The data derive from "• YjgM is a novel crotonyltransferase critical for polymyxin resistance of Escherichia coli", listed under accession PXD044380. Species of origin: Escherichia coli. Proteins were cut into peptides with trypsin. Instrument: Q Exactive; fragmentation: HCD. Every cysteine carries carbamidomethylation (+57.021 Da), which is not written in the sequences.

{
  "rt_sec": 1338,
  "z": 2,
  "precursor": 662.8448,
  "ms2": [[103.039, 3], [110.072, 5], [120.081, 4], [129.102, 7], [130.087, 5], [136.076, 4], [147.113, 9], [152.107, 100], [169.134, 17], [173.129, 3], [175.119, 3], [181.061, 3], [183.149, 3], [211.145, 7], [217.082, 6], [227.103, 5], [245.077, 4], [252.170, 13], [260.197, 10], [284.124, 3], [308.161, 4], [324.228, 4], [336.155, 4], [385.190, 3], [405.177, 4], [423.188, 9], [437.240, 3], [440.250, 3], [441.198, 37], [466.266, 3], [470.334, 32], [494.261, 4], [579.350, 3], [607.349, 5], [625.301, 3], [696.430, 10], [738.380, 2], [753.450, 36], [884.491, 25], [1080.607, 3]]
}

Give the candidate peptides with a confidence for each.
DEK(cr)MGPEPIIK
Conf.: 0.99

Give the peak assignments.
y1-H2O 129.10
y1-NH3 130.09
y1 147.11
internal-PI-CO 183.15
internal-PI 211.15
a2 217.08
internal-PE 227.10
b2 245.08
y2 260.20
internal-GPE 284.12
internal-PII 324.23
internal-K(cr)MG 385.19
b3-H2O 423.19
internal-PEPI 437.24
b3 441.20
y4 470.33
y6 696.43
y7 753.45
y8 884.49
y9 1080.61

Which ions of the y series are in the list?
y1, y2, y4, y6, y7, y8 and y9.

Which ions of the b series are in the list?
b2 and b3.

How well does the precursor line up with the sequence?
A theoretical m/z of 662.8445 puts the error at +0.5 ppm.

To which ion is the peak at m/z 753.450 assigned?
m/z: 753.450 | Ion: y7 | Description: the last 7 residues (GPEPIIK), charge 1+